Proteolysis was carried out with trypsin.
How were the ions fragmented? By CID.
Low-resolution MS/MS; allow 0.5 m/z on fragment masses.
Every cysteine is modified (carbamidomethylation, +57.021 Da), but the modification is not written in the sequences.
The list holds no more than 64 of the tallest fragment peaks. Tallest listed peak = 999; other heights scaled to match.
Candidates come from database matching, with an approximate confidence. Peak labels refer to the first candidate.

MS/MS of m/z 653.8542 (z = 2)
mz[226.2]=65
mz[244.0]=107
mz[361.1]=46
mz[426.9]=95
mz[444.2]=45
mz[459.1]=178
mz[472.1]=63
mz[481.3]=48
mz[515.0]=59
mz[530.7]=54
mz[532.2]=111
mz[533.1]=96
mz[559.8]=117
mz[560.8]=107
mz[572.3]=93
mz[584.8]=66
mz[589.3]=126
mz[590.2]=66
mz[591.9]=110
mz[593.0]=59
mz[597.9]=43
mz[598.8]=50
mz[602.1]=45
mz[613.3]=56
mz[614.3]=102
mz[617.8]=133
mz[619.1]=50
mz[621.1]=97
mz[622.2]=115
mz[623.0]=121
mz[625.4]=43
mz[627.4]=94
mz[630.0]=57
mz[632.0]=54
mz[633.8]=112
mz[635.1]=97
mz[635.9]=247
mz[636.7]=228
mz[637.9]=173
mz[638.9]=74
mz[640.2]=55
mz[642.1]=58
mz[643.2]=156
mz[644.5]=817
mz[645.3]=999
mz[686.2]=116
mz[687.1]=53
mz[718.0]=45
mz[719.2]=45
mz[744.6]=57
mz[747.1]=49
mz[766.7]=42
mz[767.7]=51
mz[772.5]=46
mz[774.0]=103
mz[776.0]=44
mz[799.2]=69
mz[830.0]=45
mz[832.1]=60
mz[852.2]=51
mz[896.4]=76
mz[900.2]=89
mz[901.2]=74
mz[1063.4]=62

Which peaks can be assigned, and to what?
644.5 prec-H2O 2+
459.1 y4
589.3 y11 2+
686.2 y6
532.2 y9 2+ or b10 2+
244.0 y2 or b3
621.1 b6
572.3 y5
799.2 y7
687.1 y6 M+1

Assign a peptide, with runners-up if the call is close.
EGGYTLNISKPK (prob. 0.99)

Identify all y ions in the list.
y4, y5, y6, y7 and y11.

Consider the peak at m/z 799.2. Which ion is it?
m/z 799.2 is assigned as y7, that is, the last 7 residues (LNISKPK), charge 1+.